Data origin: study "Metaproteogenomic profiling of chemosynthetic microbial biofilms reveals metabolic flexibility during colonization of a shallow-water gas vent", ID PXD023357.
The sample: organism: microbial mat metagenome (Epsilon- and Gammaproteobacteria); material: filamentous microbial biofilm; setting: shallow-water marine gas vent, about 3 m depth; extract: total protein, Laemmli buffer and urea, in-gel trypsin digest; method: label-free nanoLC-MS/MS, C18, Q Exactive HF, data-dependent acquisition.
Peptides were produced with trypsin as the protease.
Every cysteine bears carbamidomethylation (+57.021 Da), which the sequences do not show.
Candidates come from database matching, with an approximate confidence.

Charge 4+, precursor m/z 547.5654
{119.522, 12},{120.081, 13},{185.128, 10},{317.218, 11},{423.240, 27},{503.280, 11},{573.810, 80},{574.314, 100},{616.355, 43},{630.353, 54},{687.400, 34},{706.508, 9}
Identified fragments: 120.081 (Imm-F), 185.128 (int LA), 317.218 (y3), 423.240 (b8^2), 503.280 (y5), 573.810 (b11^2), 574.314 (y6), 630.353 (b12^2), 687.400 (y7)
Top hit: RLGPQHVGPFGLLQLAADGIK
How sure: very likely
Chemical formula: C100H163N29O26
Theoretical neutral mass: 2186.2324 Da
Precursor mass error: +0.0 ppm
Matched intensity: 84%
Measured neutral mass: 2186.232 Da